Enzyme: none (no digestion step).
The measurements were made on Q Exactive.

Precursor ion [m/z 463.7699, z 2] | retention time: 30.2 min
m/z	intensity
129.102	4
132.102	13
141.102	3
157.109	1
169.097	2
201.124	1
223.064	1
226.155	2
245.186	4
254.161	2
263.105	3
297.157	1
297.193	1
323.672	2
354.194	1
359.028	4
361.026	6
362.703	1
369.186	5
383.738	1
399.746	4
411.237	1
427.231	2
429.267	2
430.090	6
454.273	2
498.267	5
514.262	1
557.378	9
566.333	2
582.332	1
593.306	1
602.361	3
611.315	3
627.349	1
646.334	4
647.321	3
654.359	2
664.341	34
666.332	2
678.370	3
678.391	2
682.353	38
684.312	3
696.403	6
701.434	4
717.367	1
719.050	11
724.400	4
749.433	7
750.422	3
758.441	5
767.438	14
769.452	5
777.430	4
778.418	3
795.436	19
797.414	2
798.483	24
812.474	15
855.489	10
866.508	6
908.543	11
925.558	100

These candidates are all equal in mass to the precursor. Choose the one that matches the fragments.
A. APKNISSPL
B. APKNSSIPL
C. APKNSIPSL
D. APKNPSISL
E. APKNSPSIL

APKNSPSIL, listed as E. Ion matches (b and y): 7 for A, 9 for B, 9 for C, 7 for D and 11 for E.

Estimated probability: 0.99
Ion assignments: 132.102 y1, 141.102 a2, 169.097 b2, 245.186 y2, 297.193 b3, 411.237 b4, 427.231 int(PKNS), 429.267 y4, 498.267 b5, 611.315 int(PKNSPS), 654.359 a7, 664.341 b7-H2O, 682.353 b7, 758.441 y7, 767.438 a8, 777.430 b8-H2O, 795.436 b8, 855.489 y8